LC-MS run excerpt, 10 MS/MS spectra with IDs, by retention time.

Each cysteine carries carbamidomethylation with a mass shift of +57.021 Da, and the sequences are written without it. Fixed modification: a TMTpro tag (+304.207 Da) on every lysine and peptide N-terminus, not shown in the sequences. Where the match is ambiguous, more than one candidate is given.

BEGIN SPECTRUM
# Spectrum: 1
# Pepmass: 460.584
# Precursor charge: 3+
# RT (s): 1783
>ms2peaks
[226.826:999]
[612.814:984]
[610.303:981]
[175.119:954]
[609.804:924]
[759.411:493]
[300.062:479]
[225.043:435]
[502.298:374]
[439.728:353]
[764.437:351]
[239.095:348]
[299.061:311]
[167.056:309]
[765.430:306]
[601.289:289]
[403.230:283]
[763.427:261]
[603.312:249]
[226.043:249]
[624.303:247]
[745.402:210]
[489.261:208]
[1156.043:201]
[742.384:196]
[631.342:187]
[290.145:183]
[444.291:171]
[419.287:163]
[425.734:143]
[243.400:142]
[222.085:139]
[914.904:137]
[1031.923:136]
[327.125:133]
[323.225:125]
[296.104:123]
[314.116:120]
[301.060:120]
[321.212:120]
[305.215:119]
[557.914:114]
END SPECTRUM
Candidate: RCQEVIDR, probability 99%
Chemical formula: C50[13C]7H99N17[15N]2O18S
Stretches of unproven order: R1-Q3
Peaks accounted for: 175.119 [y1], 502.298 [y4], 439.728 [b4²⁺], 403.230 [y3], 603.312 [b7²⁺], 489.261 [b5²⁺], 631.342 [y5], 290.145 [y2], 305.215 [cleaved tag]

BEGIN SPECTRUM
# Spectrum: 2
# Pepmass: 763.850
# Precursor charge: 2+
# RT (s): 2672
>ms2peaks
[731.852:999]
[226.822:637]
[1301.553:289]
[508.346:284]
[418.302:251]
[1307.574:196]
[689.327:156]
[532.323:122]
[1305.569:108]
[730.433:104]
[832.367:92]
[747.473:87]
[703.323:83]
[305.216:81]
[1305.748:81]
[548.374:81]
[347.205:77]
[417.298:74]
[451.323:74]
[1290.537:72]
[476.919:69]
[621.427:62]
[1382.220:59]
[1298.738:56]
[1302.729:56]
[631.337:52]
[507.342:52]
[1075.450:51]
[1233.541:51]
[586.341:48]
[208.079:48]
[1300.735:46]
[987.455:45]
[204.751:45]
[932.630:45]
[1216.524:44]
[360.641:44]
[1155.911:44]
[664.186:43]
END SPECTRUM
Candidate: M[Oxidation]QDEYYMAR, probability 90%
Chemical formula: C59[13C]7H100N14[15N]2O21S2
Stretches of unproven order: Q2-D3, Y6-R9
Peaks accounted for: 731.852 [p-CH4SO²⁺], 832.367 [y6], 703.323 [y5], 305.216 [cleaved tag], 631.337 [b3-CH4SO], 1075.450 [y8], 987.455 [b5]

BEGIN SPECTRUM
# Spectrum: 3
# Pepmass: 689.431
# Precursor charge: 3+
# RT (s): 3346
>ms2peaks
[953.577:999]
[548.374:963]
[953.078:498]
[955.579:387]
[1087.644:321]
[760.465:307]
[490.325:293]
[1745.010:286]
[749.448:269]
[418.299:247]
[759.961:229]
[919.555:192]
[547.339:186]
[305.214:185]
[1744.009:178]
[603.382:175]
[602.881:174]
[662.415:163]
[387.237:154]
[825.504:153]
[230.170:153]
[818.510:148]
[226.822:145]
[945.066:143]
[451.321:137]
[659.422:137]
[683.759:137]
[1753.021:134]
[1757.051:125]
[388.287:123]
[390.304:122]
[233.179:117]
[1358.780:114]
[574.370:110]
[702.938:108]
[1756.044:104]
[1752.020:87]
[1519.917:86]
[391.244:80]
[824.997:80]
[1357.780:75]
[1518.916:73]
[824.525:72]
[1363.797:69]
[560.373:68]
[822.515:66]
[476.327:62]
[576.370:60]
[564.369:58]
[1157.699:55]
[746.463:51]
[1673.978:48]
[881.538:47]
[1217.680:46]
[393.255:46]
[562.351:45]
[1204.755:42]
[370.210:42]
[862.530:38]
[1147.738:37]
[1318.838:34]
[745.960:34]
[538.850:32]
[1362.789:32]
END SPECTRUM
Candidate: IEKPAGISNPK, probability 99%
Chemical formula: C75[13C]21H163N17[15N]6O25
Stretches of unproven order: none
Peaks accounted for: 548.374 [y2], 1087.644 [y8], 760.465 [b9²⁺ iso1], 490.325 [b3²⁺], 749.448 [y4], 418.299 [b1], 759.961 [b9²⁺], 919.555 [y6], 547.339 [b2], 305.214 [cleaved tag], 603.382 [b6²⁺ iso1], 602.881 [b6²⁺], 662.415 [y3], 825.504 [y10²⁺ iso1], 451.321 [y1], 659.422 [b7²⁺], 683.759 [p-NH3³⁺], 390.304 [a1], 574.370 [b5²⁺], 702.938 [b8²⁺], 1519.917 [b9 iso1], 824.997 [y10²⁺], 1518.916 [b9], 562.351 [internal EK], 1204.755 [b6], 862.530 [y5], 1147.738 [b5], 538.850 [b4²⁺]

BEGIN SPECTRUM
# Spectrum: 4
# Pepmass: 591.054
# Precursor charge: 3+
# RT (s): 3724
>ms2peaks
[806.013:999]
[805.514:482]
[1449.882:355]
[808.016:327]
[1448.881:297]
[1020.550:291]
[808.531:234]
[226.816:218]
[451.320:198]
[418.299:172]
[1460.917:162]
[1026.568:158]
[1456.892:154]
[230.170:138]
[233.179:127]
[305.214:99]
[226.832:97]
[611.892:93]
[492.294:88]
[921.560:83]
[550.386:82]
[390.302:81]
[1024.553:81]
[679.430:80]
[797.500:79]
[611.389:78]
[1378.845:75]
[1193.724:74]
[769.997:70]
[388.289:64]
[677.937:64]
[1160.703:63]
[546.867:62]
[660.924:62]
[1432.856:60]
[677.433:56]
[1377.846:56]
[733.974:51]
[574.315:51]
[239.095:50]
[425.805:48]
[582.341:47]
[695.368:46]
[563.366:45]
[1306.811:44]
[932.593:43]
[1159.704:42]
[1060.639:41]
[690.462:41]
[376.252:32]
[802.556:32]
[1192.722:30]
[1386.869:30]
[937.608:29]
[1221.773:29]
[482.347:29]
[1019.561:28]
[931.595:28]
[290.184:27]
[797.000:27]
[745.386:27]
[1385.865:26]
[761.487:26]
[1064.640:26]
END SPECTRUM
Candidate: IKLEEVK, probability 99%
Chemical formula: C63[13C]21H146N12[15N]6O21
Stretches of unproven order: none
Peaks accounted for: 451.320 [y1], 418.299 [b1], 305.214 [cleaved tag], 611.892 [b5²⁺ iso1], 921.560 [y5], 550.386 [y2], 390.302 [a1], 679.430 [y3], 611.389 [b5²⁺], 677.937 [y6²⁺ iso1], 546.867 [b4²⁺], 660.924 [b6²⁺], 677.433 [y6²⁺], 425.805 [b2²⁺], 1221.773 [b5], 482.347 [b3²⁺]

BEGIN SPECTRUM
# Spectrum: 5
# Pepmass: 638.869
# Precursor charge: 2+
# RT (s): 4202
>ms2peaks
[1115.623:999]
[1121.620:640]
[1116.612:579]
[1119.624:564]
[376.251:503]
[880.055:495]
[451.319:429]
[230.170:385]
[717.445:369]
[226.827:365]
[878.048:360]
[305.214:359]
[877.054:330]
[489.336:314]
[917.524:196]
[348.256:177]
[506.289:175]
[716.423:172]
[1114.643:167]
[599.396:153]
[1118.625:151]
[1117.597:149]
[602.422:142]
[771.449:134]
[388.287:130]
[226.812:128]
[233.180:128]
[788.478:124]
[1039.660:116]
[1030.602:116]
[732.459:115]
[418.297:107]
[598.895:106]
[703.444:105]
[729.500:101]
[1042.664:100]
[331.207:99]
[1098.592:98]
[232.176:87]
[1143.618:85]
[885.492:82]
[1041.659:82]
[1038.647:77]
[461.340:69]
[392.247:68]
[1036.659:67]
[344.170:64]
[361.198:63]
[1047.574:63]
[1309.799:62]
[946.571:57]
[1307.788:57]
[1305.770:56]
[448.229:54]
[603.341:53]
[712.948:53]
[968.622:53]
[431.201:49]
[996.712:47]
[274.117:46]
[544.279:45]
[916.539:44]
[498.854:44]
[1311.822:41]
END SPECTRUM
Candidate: SNPILSWR, probability 90%
Chemical formula: C52[13C]7H94N14[15N]2O15
Stretches of unproven order: W7-R8
Peaks accounted for: 305.214 [cleaved tag], 506.289 [b2], 716.423 [b4], 771.449 [y6], 885.492 [y7], 392.247 [b1], 344.170 [y2-NH3], 361.198 [y2], 448.229 [y3], 603.341 [b3], 431.201 [y3-NH3], 916.539 [b6]
Likely interfering peptide: ALLDAELKK, charge 3, m/z 638.41; its peaks: 451.319 [y1], 489.336 [b2], 602.422 [b3], 717.445 [b4], 788.478 [b5], 917.524 [b6], 1030.602 [b7]

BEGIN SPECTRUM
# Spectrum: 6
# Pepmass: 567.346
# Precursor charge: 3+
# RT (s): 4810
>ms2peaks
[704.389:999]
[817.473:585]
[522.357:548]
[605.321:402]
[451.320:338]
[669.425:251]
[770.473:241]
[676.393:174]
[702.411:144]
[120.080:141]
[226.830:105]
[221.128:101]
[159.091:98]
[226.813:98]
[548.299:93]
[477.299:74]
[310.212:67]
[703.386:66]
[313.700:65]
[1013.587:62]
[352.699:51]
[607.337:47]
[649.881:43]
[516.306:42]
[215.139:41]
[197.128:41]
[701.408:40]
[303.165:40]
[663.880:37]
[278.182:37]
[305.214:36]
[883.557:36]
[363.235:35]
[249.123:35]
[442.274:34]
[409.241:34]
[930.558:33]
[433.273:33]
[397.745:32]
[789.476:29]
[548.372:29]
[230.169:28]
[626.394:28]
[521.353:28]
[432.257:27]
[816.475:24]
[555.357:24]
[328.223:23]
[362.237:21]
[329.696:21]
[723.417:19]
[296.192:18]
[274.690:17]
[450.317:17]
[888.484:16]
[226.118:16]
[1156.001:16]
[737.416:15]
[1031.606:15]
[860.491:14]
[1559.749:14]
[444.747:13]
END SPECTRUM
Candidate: GADGVLITFAK, probability 99%
Chemical formula: C66[13C]14H132N14[15N]4O21
Stretches of unproven order: none
Peaks accounted for: 704.389 [b5], 817.473 [b6], 522.357 [y2], 605.321 [b4], 451.320 [y1], 669.425 [y3], 770.473 [y4], 676.393 [a5], 120.080 [imm F], 221.128 [internal TF-CO], 548.299 [b3], 310.212 [internal LIT-H2O], 1013.587 [b8-H2O], 215.139 [internal IT], 197.128 [internal IT-H2O], 305.214 [cleaved tag], 883.557 [y5], 249.123 [internal TF], 930.558 [b7], 433.273 [b2], 789.476 [a6], 328.223 [internal LIT], 362.237 [b1], 1031.606 [b8]

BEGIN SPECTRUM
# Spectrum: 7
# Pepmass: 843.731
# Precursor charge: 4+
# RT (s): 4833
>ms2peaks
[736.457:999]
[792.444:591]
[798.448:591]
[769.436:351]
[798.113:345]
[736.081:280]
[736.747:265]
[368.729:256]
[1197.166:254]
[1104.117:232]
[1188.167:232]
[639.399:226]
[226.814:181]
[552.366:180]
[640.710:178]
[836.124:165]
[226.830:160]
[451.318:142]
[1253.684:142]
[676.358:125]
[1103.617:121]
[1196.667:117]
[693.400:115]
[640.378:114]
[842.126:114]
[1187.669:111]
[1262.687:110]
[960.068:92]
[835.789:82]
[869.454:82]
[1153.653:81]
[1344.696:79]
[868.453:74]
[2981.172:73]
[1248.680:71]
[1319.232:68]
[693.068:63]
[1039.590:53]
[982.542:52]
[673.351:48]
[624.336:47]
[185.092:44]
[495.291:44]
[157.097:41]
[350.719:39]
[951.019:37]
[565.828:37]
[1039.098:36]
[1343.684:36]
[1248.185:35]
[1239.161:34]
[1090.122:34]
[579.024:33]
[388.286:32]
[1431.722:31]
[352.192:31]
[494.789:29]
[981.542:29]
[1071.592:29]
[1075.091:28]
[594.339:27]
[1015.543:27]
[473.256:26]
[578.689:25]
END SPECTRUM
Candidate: VRDALEAAGLKADSAEVSMIPSTK, probability 90%
Chemical formula: C128[13C]21H254N32[15N]6O46S
Stretches of unproven order: V1-E6, L10-D13, S14-A15, V17-S18, M19-I20
Peaks accounted for: 736.457 [y4], 798.448 [b18³⁺ iso1], 798.113 [b18³⁺], 736.081 [b16³⁺], 368.729 [y4²⁺], 1197.166 [b18²⁺ iso1], 1104.117 [b16²⁺ iso1], 1188.167 [b18-NH3²⁺], 639.399 [y3], 552.366 [y2], 640.710 [b13³⁺ iso1], 451.318 [y1], 1253.684 [b19-NH3²⁺], 1103.617 [b16²⁺], 1196.667 [b18²⁺], 693.400 [b15³⁺ iso1], 640.378 [b13³⁺], 1187.669 [b9], 960.068 [b13²⁺], 1248.680 [y19-NH3²⁺], 693.068 [b15³⁺], 185.092 [internal PS], 157.097 [internal PS-CO], 565.828 [b8²⁺], 1039.098 [b15²⁺], 1248.185 [y19-H2O²⁺], 494.789 [b6²⁺], 594.339 [b9²⁺]

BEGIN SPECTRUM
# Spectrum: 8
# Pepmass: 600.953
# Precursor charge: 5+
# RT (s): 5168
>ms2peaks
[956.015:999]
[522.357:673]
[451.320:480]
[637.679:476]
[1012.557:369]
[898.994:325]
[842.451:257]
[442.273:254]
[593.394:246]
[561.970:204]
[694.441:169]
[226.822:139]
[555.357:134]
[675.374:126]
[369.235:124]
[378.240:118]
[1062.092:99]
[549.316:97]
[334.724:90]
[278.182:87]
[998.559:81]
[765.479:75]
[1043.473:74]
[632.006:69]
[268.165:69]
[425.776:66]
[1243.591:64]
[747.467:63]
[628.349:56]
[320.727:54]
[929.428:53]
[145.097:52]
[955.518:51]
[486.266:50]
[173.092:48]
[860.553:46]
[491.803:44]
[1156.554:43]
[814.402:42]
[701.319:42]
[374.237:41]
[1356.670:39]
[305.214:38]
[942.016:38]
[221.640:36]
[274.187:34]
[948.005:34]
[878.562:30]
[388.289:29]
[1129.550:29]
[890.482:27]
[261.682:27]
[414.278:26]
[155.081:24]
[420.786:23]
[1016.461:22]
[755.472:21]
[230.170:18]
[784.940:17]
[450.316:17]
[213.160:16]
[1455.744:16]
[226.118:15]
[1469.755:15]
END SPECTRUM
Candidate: HIISINDLSRDDLNLVLATAAK, probability 99%
Chemical formula: C120[13C]14H228N32[15N]4O40
Stretches of unproven order: I5-N6, L8-D11
Peaks accounted for: 956.015 [b14²⁺], 522.357 [y2], 451.320 [y1], 637.679 [b14³⁺], 1012.557 [b15²⁺], 898.994 [b13²⁺], 842.451 [b12²⁺], 442.273 [b1], 593.394 [y3], 561.970 [b12³⁺], 694.441 [y4], 555.357 [b2], 675.374 [b15³⁺], 369.235 [b4-H2O²⁺], 378.240 [b4²⁺], 1062.092 [b16²⁺], 549.316 [b7²⁺], 334.724 [b3²⁺], 278.182 [b2²⁺], 765.479 [y5], 425.776 [b5-H2O²⁺], 747.467 [y5-H2O], 145.097 [internal AT-CO], 173.092 [internal AT], 860.553 [y6-H2O], 491.803 [b6²⁺], 374.237 [y5-H2O²⁺], 305.214 [cleaved tag], 221.640 [b1²⁺], 878.562 [y6], 890.482 [b13-NH3²⁺], 261.682 [y2²⁺], 414.278 [a1], 155.081 [internal AT-H2O], 755.472 [b4], 784.940 [b11²⁺], 213.160 [internal LV]

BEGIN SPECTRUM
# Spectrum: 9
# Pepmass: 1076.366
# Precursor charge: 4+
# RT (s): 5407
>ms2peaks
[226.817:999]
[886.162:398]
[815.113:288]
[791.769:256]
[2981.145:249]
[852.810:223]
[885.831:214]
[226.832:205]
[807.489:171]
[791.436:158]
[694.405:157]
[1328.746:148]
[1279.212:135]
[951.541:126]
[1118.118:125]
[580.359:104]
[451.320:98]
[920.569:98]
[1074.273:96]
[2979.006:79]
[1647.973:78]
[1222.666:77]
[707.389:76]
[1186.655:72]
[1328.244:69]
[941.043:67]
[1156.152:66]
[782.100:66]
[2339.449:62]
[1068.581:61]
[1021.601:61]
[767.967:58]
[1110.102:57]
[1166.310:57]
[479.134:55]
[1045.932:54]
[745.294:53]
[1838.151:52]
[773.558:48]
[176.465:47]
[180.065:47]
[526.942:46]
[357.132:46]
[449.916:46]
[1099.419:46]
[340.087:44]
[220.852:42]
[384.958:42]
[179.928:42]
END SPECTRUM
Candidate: LIEEEALKENTQEVHAIVPVPIASYLLNEK, probability 90%
Chemical formula: C177[13C]21H324N40[15N]6O58
Stretches of unproven order: L1-K8, E9-E13, P19-Y25
Peaks accounted for: 886.162 [b18³⁺ iso1], 815.113 [b16³⁺], 791.769 [b15³⁺ iso1], 852.810 [b17³⁺], 885.831 [b18³⁺], 807.489 [y4], 791.436 [b15³⁺], 694.405 [y3], 1328.746 [b18²⁺ iso1], 1118.118 [b14²⁺], 580.359 [y2], 451.320 [y1], 920.569 [y5], 1647.973 [y12], 1186.655 [b15²⁺], 1328.244 [b18²⁺], 1068.581 [b13²⁺], 767.967 [b8²⁺]

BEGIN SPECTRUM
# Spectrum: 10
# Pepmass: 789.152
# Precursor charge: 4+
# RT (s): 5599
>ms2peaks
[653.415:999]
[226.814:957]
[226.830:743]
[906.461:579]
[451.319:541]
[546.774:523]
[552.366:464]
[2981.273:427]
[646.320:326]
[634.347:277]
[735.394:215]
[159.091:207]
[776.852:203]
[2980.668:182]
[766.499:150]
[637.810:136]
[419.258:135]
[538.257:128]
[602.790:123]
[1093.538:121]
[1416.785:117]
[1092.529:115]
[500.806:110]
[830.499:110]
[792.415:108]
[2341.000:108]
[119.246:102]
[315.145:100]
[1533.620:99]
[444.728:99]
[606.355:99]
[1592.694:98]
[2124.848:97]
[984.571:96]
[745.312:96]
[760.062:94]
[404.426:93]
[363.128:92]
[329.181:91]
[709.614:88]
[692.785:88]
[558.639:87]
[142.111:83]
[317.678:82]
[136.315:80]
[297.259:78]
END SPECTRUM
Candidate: NSQTGNWQAYDMIAEGVSMITTK, probability 99%
Chemical formula: C124[13C]14H219N31[15N]4O44S2
Stretches of unproven order: S2-Q3, Q8-V17, S18-M19
Peaks accounted for: 653.415 [y3], 906.461 [b6], 451.319 [y1], 552.366 [y2], 634.347 [b3], 735.394 [b4], 159.091 [imm W], 766.499 [y4], 419.258 [b1], 1093.538 [b7 iso1], 1092.529 [b7], 792.415 [b5], 315.145 [internal WQ], 606.355 [a3], 984.571 [y6]

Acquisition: The enzyme used for digestion was trypsin. The instrument in this experiment was Orbitrap Fusion Lumos.